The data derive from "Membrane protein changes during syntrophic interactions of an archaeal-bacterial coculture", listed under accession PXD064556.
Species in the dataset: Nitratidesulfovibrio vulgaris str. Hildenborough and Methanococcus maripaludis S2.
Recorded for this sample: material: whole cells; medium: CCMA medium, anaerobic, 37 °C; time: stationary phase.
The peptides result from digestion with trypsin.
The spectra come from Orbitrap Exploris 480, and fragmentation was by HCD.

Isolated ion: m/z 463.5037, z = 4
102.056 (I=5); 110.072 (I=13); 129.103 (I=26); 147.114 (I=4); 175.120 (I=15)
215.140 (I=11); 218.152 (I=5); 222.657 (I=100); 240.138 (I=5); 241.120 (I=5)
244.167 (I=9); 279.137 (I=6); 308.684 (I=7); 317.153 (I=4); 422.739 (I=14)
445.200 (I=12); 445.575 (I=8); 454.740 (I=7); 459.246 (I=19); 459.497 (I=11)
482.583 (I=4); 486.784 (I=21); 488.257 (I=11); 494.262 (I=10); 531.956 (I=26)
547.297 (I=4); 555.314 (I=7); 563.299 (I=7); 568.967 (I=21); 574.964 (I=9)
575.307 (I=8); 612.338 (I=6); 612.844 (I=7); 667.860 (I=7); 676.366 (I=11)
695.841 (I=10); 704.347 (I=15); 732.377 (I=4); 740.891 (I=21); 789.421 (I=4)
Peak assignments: 102.056: Imm-E, 110.072: Imm-H, 175.120: y1, 222.657: y3²⁺, 240.138: b2-H2O, 241.120: b2-NH3, 308.684: y5²⁺, 422.739: y7²⁺, 459.246: precursor-NH3⁴⁺, 459.497: precursor-NH3⁴⁺ isotope, 486.784: y8²⁺, 494.262: y12³⁺, 531.956: y13³⁺, 555.314: y9²⁺, 574.964: y14³⁺, 612.338: y10²⁺, 612.844: y10²⁺ isotope, 667.860: y11-NH3²⁺, 676.366: y11²⁺, 695.841: b12-NH3²⁺, 704.347: b12²⁺, 732.377: y12-NH3²⁺, 740.891: y12²⁺
Best hit: KEIEQNHKVEGDLRR
Match probability: 99%
Modified residues: none | Molecular formula: C77H131N27O26 | Share of listed intensity explained: 70% | Bond coverage: 11 of 14 | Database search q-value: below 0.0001 | From protein: Small ribosomal subunit protein uS13 (rpsM, Q72CF7) | Protein's organism: Nitratidesulfovibrio vulgaris | Observed mass: 1849.986 Da | Residues whose order the peaks leave open: V9-E10, G11-D12, L13-R14